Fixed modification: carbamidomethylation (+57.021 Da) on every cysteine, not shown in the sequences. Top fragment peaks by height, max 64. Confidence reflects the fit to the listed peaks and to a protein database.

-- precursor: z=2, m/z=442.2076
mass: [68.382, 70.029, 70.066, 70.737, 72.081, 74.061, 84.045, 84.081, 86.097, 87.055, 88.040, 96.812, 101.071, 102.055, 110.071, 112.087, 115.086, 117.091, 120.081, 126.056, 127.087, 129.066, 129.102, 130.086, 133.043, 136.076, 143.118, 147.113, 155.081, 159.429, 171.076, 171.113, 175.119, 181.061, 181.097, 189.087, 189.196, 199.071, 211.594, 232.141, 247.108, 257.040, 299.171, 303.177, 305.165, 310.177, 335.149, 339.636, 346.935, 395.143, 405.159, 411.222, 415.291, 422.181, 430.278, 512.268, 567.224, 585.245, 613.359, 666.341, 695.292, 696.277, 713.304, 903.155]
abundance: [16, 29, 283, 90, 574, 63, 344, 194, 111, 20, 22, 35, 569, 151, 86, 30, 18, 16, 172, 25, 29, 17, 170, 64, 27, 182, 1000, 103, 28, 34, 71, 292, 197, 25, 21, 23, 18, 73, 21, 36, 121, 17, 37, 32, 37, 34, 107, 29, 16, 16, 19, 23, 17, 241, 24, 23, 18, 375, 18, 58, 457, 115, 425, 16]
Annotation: immonium V = 72.08, immonium Q-NH3 = 84.05, immonium Q = 101.07, immonium R-NH3 = 112.09, immonium C(cam) = 133.04, immonium Y = 136.08, a2+ = 143.12, b2+ = 171.11, y1+ = 175.12, b3+ = 299.17, y2+ = 335.15, y3-NH3+ = 405.16, y3+ = 422.18, y4+ = 585.25, y5-H2O+ = 695.29, y5-NH3+ = 696.28, y5+ = 713.30
Proposed sequence: AVQYSCR (0.98)
Molecular formula: C36H58N12O12S | Monoisotopic mass: 882.4018 Da | Precursor mass error: -1.3 ppm | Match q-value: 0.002 | Peptide ends: one end was not made by the enzyme

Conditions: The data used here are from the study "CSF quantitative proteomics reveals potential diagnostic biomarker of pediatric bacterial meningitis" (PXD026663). Source species: Homo sapiens. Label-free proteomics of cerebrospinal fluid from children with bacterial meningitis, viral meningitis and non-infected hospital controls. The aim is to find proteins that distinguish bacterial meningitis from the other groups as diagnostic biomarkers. Conditions of this sample: material: cerebrospinal fluid. The peptides result from digestion with trypsin. MS/MS acquired on Q Exactive. Peaks come from MaxQuant's processed lists, in which most multiply charged fragments are given as 1+.